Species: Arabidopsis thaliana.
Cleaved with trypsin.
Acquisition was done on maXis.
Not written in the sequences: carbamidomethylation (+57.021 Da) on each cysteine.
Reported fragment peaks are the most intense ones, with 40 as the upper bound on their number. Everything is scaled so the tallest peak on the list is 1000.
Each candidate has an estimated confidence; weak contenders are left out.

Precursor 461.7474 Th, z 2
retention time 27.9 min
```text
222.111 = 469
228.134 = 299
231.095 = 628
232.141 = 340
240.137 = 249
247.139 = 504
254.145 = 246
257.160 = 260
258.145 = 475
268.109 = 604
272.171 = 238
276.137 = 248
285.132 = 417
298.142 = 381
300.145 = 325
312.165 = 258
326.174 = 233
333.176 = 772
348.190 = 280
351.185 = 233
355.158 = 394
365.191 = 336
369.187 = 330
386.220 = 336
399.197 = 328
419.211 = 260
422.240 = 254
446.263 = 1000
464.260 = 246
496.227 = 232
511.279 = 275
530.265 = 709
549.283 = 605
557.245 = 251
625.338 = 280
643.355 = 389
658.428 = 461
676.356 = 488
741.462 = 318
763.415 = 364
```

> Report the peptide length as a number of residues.
Residue count: 8.

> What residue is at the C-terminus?
Lysine, written K.

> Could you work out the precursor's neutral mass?
921.480 Da. Working: subtract the proton mass 1.00728 from the m/z, then multiply by 2.

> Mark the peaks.
y2-H2O+ 258.145
y3+ 333.176
b3+ 348.190
y4+ 446.263
y6+ 676.356

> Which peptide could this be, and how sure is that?
FVTEIGEK
Confidence in the match: 95%
Other candidates: none

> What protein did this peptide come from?
Conserved oligomeric Golgi complex subunit 5 (COG5, Q9C9V9), residues 225 to 232 (shared; other genes: 1).

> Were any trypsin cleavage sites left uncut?
No site was missed.